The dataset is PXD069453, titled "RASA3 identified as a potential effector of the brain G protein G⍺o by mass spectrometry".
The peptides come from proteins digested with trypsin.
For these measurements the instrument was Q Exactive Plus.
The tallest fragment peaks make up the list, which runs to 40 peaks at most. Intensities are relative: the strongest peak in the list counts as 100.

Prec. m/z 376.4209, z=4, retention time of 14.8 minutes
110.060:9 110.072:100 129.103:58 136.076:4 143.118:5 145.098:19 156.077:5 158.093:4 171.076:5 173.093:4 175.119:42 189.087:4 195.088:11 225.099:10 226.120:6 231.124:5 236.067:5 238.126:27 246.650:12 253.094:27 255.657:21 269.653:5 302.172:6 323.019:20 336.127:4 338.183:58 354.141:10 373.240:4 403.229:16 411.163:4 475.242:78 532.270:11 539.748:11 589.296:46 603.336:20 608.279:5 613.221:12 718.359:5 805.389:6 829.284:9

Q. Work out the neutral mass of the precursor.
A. It is 1501.654 Da, since (m/z − 1.00728) × 4 gives that value.

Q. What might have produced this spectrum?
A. ATDHGSESDKHYR
ID confidence: 99%

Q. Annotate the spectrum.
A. imm H at 110.07, imm Y at 136.08, a2 at 145.10, y1-17 at 158.09, b2 at 173.09, y1 at 175.12, int(HG) at 195.09, int(DH-28) at 225.10, y3^2+ at 238.13, int(DH) at 253.09, y4^2+ at 302.17, int(TDH-18) at 336.13, y2 at 338.18, int(TDH) at 354.14, int(TDHG) at 411.16, y3 at 475.24, y9^2+ at 539.75, y4 at 603.34, y10^2+ at 608.28, y5 at 718.36, y6 at 805.39